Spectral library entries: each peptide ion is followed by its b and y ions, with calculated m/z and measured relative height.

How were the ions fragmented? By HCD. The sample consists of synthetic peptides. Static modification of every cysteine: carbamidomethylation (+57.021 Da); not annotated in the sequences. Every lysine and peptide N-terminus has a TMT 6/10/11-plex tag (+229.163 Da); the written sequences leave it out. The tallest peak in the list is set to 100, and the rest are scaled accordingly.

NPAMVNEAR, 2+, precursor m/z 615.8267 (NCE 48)
175.119 100% "y1"
246.156 95% "y2"
344.213 97% "b1"
375.199 19% "y3"
441.266 17% "b2"
489.242 6% "y4"
512.303 77% "b3"
588.310 7% "y5"
643.344 58% "b4"
719.350 8% "y6"
742.412 13% "b5"
790.388 9% "y7"
856.455 7% "b6"
887.440 22% "y8"

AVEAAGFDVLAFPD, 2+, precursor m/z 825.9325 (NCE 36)
231.098 100% "y2"
301.207 5% "b1"
378.166 12% "y3"
400.276 8% "b2"
529.318 16% "b3"
600.355 25% "b4"
671.393 45% "b5"
728.414 42% "b6"
875.482 10% "b7"
990.509 98% "b8"
1089.578 37% "b9"
1202.662 16% "b10"
1273.699 12% "b11"

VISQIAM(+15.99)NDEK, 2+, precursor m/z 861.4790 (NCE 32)
329.239 100% "b1"
376.276 41% "y1"
442.323 68% "b2"
505.318 89% "y2"
529.355 32% "b3"
620.345 14% "y3"
657.413 64% "b4"
734.388 25% "y4"
770.497 57% "b5"
841.534 36% "b6"
881.424 9% "y5"
952.461 21% "y6"
988.570 4% "b7"
1065.545 9% "y7"
1102.613 2% "b8"
1193.603 4% "y8"
1217.640 22% "b9"
1280.635 15% "y9"
1346.682 4% "b10"
1393.719 12% "y10"

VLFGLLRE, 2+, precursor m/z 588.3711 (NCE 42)
148.060 5% "y1"
304.162 9% "y2"
329.239 56% "b1"
417.246 7% "y3"
442.323 42% "b2"
514.845 6% "b7^2"
530.330 4% "y4"
587.351 12% "y5"
589.391 46% "b3"
646.413 100% "b4"
734.420 17% "y6"
759.497 49% "b5"
847.504 31% "y7"
872.581 12% "b6"